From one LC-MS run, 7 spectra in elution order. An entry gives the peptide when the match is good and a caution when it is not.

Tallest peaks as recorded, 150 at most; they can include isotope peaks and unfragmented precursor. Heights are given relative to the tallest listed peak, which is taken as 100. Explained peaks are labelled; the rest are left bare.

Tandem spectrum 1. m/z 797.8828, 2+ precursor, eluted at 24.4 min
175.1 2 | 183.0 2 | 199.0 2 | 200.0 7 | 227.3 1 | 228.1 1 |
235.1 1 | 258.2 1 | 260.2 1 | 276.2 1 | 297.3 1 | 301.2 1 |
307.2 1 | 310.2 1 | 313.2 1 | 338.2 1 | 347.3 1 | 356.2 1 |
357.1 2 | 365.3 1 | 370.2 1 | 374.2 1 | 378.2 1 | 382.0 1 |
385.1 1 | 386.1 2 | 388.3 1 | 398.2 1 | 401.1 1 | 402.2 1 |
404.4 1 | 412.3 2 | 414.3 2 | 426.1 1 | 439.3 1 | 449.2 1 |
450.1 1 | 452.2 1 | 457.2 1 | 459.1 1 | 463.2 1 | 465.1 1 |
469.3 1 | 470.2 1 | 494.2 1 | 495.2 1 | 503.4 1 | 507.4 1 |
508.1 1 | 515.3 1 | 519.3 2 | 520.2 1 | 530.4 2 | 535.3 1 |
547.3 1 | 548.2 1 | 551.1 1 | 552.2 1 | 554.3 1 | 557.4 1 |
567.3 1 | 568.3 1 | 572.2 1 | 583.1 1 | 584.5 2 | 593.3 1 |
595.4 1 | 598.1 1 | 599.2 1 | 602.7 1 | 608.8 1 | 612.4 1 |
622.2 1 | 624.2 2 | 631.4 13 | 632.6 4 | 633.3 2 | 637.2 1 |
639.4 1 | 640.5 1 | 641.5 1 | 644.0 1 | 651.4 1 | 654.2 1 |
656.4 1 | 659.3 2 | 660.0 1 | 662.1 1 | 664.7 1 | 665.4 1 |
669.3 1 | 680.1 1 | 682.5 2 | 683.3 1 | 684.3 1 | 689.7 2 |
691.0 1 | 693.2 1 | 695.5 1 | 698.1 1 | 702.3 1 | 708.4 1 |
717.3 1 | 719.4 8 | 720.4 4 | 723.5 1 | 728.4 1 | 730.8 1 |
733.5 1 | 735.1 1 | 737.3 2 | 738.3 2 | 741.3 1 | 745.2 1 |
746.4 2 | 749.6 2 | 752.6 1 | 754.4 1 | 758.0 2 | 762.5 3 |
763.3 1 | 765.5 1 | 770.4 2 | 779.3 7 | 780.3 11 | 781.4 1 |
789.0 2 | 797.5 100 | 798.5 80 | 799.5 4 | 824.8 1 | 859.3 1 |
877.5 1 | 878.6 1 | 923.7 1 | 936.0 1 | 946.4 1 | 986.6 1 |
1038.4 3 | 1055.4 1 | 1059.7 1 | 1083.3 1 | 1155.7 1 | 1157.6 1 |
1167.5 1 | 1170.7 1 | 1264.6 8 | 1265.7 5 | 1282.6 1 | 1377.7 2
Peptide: unidentified

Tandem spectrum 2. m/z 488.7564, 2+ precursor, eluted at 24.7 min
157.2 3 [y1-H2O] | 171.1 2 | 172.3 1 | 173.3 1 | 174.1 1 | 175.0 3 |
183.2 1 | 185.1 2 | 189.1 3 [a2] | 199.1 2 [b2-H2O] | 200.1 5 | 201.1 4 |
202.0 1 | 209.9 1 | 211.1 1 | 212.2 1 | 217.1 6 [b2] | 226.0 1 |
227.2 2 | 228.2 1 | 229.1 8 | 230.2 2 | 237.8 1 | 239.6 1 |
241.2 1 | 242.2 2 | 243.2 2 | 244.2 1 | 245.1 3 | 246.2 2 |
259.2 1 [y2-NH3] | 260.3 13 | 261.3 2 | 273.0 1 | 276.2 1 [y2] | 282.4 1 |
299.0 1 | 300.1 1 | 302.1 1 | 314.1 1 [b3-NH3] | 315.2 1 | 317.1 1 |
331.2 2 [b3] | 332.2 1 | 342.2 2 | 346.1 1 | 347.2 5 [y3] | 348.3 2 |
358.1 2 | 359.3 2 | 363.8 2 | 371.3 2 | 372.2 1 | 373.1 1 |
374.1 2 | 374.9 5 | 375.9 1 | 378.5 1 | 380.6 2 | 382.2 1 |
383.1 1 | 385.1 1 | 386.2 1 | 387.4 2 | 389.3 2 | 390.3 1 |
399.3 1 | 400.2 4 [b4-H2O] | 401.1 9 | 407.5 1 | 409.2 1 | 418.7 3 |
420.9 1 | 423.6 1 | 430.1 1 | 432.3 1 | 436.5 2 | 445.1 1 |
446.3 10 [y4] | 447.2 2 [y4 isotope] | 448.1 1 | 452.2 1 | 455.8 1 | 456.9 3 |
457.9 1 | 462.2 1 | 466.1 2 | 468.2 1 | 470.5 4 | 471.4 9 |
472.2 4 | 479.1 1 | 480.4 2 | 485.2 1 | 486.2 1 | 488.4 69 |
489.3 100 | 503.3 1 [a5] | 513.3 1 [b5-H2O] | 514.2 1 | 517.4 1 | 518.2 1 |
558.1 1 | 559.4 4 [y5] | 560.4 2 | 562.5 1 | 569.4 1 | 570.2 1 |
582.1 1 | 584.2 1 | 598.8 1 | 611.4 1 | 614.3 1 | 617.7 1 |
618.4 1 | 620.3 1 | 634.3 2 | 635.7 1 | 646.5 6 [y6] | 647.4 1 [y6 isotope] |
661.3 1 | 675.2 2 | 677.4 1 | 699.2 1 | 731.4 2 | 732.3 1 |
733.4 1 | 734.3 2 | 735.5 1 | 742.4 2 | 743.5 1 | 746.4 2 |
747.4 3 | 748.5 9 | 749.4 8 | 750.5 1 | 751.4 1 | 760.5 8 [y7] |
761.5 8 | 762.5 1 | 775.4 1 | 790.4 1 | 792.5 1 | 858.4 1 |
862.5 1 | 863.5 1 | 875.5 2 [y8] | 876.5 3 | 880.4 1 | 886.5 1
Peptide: TDNSIVATR
Probability correct: 95%
Could also be: none found
Modifications: none
Calculated mass: 975.4985 Da

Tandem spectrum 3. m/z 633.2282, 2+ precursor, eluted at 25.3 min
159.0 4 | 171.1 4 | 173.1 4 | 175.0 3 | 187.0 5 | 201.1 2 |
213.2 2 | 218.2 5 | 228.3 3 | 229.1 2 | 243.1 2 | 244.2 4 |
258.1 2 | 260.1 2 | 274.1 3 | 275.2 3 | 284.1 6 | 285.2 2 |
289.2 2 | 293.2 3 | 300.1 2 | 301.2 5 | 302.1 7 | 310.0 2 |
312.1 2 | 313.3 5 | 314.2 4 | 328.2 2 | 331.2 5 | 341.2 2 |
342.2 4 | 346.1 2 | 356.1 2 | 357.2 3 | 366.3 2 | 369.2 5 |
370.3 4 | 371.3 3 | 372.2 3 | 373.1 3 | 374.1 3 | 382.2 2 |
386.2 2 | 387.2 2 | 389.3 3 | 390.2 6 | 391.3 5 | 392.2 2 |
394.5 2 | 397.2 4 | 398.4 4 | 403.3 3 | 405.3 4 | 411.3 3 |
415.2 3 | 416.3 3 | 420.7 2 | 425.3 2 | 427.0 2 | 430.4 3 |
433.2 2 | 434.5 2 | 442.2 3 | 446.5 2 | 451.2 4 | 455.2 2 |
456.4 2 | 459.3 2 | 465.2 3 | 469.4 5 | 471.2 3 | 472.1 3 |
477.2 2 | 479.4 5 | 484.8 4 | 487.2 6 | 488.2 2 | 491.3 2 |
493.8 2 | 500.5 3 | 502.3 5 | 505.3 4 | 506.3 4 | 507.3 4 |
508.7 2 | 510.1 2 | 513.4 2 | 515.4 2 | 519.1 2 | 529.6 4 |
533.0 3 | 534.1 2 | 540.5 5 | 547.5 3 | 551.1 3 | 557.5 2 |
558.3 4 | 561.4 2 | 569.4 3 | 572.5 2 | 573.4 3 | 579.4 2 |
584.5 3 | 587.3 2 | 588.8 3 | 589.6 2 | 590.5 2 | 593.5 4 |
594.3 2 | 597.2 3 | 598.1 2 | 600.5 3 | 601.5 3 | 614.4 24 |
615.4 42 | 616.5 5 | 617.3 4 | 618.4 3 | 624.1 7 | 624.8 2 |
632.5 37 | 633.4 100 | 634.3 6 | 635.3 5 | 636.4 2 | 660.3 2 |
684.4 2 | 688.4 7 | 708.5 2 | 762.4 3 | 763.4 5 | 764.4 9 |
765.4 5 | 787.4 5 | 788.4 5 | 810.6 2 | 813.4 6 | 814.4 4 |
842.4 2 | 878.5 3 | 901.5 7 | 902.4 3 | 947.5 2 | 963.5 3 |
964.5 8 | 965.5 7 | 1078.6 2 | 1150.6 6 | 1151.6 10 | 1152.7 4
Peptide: unknown

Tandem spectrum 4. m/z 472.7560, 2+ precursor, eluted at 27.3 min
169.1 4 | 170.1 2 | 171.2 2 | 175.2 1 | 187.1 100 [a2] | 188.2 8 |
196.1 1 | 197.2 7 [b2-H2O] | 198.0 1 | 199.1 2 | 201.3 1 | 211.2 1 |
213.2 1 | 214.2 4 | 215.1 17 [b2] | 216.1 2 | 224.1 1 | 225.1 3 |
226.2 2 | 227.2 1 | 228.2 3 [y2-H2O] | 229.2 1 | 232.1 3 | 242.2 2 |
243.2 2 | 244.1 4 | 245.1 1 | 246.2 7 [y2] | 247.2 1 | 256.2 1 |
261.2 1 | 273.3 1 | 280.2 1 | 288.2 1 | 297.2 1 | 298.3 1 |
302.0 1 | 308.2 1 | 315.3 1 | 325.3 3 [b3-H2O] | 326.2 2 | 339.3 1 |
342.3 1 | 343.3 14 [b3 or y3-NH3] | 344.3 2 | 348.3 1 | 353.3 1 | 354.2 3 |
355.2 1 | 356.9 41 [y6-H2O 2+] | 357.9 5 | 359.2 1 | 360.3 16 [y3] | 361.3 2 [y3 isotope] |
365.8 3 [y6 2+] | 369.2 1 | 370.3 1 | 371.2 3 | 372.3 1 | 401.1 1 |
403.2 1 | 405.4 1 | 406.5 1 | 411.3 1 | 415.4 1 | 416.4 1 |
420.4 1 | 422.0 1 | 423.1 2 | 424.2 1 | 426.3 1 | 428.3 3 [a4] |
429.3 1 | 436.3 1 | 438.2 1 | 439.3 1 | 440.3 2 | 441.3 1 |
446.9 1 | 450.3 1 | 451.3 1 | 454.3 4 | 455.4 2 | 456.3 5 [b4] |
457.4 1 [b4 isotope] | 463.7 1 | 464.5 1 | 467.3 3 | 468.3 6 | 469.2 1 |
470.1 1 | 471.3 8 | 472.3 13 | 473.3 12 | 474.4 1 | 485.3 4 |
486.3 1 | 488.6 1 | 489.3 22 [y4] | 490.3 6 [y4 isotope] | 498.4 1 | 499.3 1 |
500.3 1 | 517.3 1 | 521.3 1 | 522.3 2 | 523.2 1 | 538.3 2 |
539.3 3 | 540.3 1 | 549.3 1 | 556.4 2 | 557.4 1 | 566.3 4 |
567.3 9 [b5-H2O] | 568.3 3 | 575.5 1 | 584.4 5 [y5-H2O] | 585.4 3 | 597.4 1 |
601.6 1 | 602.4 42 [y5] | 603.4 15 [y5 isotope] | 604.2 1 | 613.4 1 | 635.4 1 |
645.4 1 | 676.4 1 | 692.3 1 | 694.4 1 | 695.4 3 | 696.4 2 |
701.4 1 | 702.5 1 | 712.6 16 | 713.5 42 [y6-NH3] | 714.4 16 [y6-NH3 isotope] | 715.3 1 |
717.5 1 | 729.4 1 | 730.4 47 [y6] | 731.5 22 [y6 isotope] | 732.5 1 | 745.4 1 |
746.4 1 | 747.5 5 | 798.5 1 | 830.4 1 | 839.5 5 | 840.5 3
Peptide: DVQLENVK
Probability correct: 90%
Could also be: none found
Modifications: none
Calculated mass: 943.4975 Da

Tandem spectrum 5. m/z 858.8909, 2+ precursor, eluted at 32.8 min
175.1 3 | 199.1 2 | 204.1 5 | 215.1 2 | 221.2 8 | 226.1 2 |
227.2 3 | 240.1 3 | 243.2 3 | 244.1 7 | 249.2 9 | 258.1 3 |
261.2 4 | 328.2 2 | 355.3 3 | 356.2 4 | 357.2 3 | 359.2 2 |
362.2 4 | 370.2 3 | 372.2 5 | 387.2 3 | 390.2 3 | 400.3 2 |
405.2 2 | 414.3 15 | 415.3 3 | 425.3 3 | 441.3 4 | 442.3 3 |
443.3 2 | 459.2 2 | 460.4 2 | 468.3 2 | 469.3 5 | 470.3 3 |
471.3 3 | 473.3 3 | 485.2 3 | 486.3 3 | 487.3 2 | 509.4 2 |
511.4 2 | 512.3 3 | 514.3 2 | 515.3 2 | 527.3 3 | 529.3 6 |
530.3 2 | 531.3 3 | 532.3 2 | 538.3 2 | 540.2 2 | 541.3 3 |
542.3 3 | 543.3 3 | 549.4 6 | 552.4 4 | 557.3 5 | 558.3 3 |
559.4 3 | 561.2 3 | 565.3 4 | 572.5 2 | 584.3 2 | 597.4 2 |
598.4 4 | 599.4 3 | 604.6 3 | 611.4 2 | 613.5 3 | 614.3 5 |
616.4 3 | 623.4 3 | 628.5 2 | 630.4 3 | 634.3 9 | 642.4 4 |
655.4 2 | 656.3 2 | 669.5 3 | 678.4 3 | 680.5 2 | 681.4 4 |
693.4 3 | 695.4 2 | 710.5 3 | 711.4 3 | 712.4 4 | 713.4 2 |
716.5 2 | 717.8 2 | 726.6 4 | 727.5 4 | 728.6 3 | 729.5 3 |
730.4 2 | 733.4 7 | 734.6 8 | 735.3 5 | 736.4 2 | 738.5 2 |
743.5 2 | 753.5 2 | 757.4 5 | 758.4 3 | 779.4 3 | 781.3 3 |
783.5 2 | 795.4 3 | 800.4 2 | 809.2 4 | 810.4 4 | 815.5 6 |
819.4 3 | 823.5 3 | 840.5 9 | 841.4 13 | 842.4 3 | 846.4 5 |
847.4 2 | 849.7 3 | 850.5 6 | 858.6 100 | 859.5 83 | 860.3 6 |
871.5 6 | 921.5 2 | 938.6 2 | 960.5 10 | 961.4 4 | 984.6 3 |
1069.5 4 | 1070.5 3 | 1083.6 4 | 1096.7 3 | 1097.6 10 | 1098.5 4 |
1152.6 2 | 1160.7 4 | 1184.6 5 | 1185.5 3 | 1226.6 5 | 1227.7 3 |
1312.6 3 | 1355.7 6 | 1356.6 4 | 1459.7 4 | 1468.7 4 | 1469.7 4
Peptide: no reliable match

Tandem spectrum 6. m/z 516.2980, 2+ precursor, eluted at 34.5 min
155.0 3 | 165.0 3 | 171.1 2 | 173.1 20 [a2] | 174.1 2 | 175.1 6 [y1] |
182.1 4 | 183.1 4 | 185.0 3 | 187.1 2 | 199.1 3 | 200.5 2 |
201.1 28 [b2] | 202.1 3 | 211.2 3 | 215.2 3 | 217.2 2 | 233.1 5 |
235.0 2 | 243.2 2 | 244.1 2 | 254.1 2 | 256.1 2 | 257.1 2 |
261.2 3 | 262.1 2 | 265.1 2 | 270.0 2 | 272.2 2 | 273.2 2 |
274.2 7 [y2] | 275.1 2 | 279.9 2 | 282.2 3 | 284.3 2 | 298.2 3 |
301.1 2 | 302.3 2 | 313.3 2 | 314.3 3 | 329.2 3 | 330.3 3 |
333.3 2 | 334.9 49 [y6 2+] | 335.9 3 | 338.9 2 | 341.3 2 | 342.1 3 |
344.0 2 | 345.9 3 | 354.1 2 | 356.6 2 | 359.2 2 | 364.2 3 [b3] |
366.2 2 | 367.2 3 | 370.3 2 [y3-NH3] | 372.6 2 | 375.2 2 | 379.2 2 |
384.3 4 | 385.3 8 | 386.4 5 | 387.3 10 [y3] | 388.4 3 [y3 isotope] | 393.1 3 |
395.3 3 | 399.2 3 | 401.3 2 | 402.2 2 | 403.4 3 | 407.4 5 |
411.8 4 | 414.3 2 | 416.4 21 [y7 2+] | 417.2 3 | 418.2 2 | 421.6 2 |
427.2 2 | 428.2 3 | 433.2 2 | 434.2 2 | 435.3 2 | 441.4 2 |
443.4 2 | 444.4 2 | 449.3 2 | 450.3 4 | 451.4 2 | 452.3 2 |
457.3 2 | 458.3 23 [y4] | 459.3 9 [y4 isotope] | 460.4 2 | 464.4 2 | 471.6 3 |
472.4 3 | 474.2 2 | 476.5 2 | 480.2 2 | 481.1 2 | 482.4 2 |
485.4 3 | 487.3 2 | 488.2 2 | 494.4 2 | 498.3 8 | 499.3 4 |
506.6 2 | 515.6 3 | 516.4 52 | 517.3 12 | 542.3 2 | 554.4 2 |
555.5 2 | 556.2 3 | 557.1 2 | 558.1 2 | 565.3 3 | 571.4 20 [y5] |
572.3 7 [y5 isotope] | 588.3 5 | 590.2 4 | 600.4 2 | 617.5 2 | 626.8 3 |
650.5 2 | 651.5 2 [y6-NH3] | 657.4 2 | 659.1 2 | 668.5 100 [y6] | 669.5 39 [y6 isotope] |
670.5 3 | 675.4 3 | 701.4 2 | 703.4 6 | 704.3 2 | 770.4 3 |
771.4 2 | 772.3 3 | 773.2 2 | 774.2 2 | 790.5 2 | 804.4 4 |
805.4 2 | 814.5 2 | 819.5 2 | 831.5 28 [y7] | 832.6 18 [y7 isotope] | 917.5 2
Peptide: AEYPLAIVR
Probability correct: 99%
Could also be: none found
Modifications: none
Calculated mass: 1030.5811 Da

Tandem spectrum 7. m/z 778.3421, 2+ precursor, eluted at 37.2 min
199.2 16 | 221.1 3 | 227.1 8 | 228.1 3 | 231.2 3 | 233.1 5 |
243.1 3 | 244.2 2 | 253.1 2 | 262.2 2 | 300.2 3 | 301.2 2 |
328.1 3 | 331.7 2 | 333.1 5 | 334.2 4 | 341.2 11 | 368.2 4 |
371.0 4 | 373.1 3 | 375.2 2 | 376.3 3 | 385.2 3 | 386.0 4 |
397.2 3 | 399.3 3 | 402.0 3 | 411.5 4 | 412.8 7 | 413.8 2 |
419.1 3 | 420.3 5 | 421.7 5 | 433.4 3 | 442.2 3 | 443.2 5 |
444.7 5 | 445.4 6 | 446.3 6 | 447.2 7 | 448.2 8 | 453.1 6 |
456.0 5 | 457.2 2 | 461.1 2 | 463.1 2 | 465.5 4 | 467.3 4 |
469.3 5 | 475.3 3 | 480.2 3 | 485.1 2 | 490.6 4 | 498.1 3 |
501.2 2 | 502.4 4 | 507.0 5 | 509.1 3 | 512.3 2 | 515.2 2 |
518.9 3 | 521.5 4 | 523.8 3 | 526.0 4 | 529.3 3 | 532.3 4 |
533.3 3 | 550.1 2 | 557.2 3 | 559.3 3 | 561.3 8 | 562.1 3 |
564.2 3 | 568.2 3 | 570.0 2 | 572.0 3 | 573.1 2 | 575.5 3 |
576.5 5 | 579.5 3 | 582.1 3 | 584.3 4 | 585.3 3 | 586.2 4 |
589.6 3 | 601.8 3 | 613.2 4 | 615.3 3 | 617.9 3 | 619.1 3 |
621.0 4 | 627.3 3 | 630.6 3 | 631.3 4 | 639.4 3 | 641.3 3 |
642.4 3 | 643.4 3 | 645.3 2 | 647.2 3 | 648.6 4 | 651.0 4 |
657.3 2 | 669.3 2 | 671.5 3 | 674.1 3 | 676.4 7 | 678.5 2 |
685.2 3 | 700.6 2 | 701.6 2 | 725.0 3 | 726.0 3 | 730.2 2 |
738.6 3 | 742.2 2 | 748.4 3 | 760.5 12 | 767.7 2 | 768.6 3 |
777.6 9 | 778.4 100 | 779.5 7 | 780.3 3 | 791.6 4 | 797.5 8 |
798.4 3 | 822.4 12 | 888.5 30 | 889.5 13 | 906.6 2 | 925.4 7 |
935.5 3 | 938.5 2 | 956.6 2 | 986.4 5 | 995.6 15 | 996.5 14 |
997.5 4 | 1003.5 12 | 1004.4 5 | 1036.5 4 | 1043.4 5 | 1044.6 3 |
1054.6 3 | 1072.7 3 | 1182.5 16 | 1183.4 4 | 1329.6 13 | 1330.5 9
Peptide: not identified

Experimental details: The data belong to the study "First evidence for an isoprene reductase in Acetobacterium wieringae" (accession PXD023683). Sample conditions: organism: enrichment culture (Acetobacterium wieringae and Comamonas sp.); material: cells; medium: H2/bicarbonate minimal medium; treatment: isoprene; time: 10 days. The proteins were cleaved with trypsin. Instrument and fragmentation method: Orbitrap Fusion Lumos, HCD. Fragments were measured at unit resolution, so match them within 0.5 m/z.